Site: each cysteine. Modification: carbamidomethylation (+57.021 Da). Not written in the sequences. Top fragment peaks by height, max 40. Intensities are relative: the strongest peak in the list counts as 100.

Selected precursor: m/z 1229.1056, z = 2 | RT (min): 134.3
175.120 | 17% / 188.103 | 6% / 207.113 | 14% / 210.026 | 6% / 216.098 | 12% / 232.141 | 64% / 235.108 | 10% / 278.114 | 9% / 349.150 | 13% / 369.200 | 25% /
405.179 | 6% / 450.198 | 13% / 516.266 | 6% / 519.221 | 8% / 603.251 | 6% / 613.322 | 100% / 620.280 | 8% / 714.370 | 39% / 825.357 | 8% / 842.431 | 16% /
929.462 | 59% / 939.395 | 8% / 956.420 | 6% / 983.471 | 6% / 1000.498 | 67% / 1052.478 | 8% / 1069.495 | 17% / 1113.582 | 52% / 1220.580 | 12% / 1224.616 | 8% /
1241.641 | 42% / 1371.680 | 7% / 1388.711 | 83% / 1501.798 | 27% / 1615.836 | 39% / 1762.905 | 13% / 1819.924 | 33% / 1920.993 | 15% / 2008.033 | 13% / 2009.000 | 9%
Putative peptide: AYNTSTGFNIFQLASQTPFHGR
ID confidence: confident
Mods: none | Precursor mass error: +3.8 ppm | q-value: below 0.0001 | From protein: Uncharacterized protein (LtaPh_2624200, A0A640KK23) | Position in protein: 91-112 | Taxon: Leishmania tarentolae | Order not fixed by the main ion series: A1-Y2, S5-T6
Labelled peaks:
y5+	613.322
y12+	1388.711
y9+	1000.498
y2+	232.141
y8+	929.462
y10+	1113.582
y11+	1241.641
y14+	1615.836
y6+	714.370
y16+	1819.924
y13+	1501.798
y3+	369.200
y1+	175.120
b10+	1069.495
y7+	842.431
a2+	207.113
b4+	450.198
y15+	1762.905
b3+	349.150
precursor-NH3++	1220.580
int NT	216.098
b2+	235.108
int YN	278.114
b5-H2O+	519.221
y11-NH3+	1224.616
b9-NH3+	939.395
b10-NH3+	1052.478
y12-NH3+	1371.680
y4+	516.266
y9-NH3+	983.471
b9+	956.420
int NT-CO	188.103

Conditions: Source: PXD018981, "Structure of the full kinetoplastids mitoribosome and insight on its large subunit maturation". The study's record names Leishmania tarentolae and Trypanosoma cruzi cruzi. The sample was digested using trypsin. MS2 spectra: HCD, acquired on Q Exactive.